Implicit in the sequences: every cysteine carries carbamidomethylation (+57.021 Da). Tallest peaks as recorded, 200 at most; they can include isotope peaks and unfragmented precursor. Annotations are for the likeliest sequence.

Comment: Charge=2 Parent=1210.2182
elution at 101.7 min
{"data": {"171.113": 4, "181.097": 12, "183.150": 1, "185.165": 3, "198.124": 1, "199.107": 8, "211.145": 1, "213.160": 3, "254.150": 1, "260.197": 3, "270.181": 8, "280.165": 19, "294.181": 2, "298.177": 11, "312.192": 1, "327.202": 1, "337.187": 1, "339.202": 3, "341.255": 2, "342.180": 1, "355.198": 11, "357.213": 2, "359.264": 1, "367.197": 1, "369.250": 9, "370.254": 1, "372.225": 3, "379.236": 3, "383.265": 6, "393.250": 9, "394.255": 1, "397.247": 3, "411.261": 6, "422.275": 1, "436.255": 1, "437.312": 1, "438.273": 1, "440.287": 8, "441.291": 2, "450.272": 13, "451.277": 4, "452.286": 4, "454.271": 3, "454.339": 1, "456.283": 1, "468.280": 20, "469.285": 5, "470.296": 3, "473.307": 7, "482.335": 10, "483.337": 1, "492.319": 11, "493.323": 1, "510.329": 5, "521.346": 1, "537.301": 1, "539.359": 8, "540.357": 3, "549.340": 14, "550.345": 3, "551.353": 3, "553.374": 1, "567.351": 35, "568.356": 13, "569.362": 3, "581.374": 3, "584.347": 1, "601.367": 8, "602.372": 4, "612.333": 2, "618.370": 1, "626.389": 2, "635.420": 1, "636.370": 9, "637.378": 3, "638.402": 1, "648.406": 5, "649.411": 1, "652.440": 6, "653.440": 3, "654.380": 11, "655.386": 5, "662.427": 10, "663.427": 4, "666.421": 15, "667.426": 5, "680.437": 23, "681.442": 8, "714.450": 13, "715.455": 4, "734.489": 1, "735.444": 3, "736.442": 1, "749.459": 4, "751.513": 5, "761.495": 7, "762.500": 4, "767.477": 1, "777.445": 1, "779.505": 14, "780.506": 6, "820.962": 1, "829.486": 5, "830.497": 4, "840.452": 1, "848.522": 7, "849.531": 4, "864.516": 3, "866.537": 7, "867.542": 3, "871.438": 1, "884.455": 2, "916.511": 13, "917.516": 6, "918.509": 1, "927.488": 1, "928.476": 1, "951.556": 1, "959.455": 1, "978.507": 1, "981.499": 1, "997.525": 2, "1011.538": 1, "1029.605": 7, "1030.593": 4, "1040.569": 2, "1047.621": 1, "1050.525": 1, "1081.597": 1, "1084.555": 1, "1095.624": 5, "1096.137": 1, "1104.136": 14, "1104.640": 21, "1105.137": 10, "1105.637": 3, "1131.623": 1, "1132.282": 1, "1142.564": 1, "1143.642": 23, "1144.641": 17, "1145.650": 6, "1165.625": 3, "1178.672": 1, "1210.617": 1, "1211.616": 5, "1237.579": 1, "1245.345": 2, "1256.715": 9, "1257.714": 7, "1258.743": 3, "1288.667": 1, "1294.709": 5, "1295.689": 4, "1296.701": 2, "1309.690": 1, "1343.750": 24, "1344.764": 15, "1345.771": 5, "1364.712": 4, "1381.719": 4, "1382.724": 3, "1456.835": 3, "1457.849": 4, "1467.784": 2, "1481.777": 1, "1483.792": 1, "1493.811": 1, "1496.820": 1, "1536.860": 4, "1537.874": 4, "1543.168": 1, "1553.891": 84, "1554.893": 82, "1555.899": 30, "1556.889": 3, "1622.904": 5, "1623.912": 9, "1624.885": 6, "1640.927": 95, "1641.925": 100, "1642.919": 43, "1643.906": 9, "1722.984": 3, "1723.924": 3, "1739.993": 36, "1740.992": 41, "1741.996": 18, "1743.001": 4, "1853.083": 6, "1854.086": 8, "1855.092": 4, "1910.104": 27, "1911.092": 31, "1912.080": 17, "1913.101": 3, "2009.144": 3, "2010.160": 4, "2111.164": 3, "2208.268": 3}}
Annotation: 1641.925: y15 isotope; 1640.927: y15; 1553.891: y14; 1554.893: y14 isotope; 1642.919: y15 2nd isotope; 1740.992: y16 isotope; 1739.993: y16; 567.351: b6; 1911.092: y18 isotope; 1555.899: y14 2nd isotope; 1910.104: y18; 1343.750: y12; 1143.642: y10; 680.437: b7; 1104.640: y21++ isotope; 468.280: internal-PTVGL; 280.165: internal-PTV-H2O; 1741.996: y16 2nd isotope; 1144.641: y10 isotope; 1912.080: y18 2nd isotope; 1344.764: y12 isotope; 1104.136: y21++; 549.340: b6-H2O; 779.505: b8; 916.511: y8; 568.356: b6 isotope; 714.450: y6; 181.097: internal-PT-H2O; 355.198: internal-PTVG; 298.177: internal-PTV; 492.319: b5-H2O; 662.427: b7-H2O; 1105.137: y21++ 2nd isotope; 482.335: a5; 1623.912: y15-NH3; 369.250: internal-VGLV; 393.250: b4-H2O; 1256.715: y11; 681.442: b7 isotope; 270.181: internal-VGL; 1854.086: y17 isotope; 539.359: a6; 199.107: internal-PT; 601.367: y5; 1029.605: y9; 848.522: b9-H2O; 866.537: b9; 473.307: y4; 761.495: b8-H2O; 1257.714: y11 isotope; 917.516: y8 isotope; 1853.083: y17; 780.506: b8 isotope; 411.261: b4; 1145.650: y10 2nd isotope; 383.265: a4; 652.440: a7; 1095.624: y21-NH3++; 1345.771: y12 2nd isotope; 829.486: y7; 751.513: a8; 1622.904: y15-H2O; 469.285: internal-PTVGL isotope; 510.329: b5; 1537.874: y14-NH3 isotope; 715.455: y6 isotope; 1536.860: y14-NH3; 1457.849: y13 isotope; 1743.001: y16 3rd isotope; 2010.160: y19 isotope; 762.500: b8-H2O isotope; 602.372: y5 isotope; 849.531: b9-H2O isotope; 1855.092: y17 2nd isotope; 663.427: b7-H2O isotope; 171.113: internal-GL; 830.497: y7 isotope; 397.247: internal-LVSP; 867.542: b9 isotope; 569.362: b6 2nd isotope; 1105.637: y21++ 3rd isotope; 213.160: b2; 550.345: b6-H2O isotope; 260.197: y2; 1722.984: y16-NH3; 1556.889: y14 3rd isotope; 185.165: a2; 540.357: a6 isotope; 1456.835: y13; 2009.144: y19; 653.440: a7 isotope; 341.255: y3-H2O; 294.181: internal-LPT-H2O; 357.213: internal-GLVS; 456.283: y4-NH3; 483.337: a5 isotope; 777.445: y14++; 342.180: internal-QNV; 370.254: internal-VGLV isotope; 493.323: b5-H2O isotope; 312.192: internal-LPT; 584.347: y5-NH3; 211.145: internal-LP; 359.264: y3; 183.150: internal-LP-CO; 394.255: b4-H2O isotope; 327.202: internal-NVL; 820.962: y15++
Candidate: VLPTVGLVSPISINLSDIQNVLK (very strong)
Mods: none
Precursor mass error: +5.0 ppm
Bonds covered: 19 of 22
Protein: Zinc finger E-box-binding homeobox 1 (ZEB1, P37275)

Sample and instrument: Taxon: Homo sapiens. Sample conditions: strain: U2OS; treatment: untreated; time: 0 h; extract: His10-SUMO-2 conjugate purification (denaturing). The spectra were recorded with HCD fragmentation.